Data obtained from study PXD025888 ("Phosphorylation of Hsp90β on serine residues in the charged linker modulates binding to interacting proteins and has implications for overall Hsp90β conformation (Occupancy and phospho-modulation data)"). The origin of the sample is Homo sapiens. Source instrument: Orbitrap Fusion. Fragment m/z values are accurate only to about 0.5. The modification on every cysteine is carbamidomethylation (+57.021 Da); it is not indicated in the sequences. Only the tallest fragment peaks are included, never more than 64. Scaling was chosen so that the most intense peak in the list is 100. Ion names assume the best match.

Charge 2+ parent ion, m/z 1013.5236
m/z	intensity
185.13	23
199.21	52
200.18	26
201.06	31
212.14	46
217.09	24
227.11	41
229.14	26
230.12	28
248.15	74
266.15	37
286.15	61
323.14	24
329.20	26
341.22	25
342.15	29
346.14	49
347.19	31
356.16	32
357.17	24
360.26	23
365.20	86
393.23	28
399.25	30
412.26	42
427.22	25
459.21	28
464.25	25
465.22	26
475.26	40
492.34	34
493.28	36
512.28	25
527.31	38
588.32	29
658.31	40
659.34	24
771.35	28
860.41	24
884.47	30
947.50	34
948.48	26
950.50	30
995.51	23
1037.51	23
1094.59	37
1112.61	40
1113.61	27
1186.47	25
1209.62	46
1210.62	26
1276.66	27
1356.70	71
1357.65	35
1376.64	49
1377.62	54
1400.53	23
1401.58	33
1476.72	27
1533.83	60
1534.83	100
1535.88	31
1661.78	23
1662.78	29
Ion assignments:
- y2 +GK(+8), 212.14
- y3 +E, 341.22
- y4 +A, 412.26
- y5 +D, 527.31
- y6 +M, 658.31
- y7 +L, 771.35
- y8 +L, 884.47
- y10 +VE, 1112.61
- y12 +TY, 1376.64
- y15 +GEV, 1661.78
- b2 +EK(+8), 266.15
- b3 +V, 365.20
- y3-H2O, 323.14
- b2-H2O, 248.15
- b9-H2O or y9-H2O, 995.51
- y10 iso1, 1113.61
- y15 iso1, 1662.78
Best candidate: EK(+8)VGEVTYVELLMDAEGK(+8), 0.99
Error: +0.8 ppm | Matched intensity: 29% | Bond coverage: 11 of 17 | Protein's organism: Homo sapiens | Observed mass: 2025.033 Da | Residues the ladder does not order: E1-K2, G4-V6, T7-Y8, V9-E10, G17-K18